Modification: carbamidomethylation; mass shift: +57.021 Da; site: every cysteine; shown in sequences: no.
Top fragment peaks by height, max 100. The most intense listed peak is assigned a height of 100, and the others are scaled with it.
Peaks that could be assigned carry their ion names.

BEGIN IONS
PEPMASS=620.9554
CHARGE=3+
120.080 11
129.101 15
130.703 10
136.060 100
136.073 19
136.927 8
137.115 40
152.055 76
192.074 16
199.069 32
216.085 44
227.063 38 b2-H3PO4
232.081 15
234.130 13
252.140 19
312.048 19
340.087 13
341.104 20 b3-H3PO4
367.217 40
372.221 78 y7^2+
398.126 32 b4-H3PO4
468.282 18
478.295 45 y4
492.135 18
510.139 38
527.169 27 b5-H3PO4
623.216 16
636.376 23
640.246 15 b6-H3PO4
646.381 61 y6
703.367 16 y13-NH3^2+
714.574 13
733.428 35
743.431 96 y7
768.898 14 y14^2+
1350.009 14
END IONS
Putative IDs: {"[Acetyl]-S[Phospho]DNGELEDK[Label:13C(6)15N(2)]PPAPPVR[Label:13C(6)15N(4)]": "99%"}
Mods: acetylation on the N-terminus, phosphorylation on S1, a heavy SILAC label on K9 and a heavy SILAC label on R16; Elemental formula: C63[13C]12H120N15[15N]6O31P; Error: +1.2 ppm; Intensity explained: 40%; Backbone bonds with an ion: 4 of 15; Observed mass: 1859.844 Da; Order not shown by the fragments: S1-D2, N3-K9, P11-A12, P13-R16

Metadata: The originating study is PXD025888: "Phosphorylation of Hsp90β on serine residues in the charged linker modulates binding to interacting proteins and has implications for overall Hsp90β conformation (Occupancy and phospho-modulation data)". Origin (species): Homo sapiens. Instrument: Orbitrap Fusion.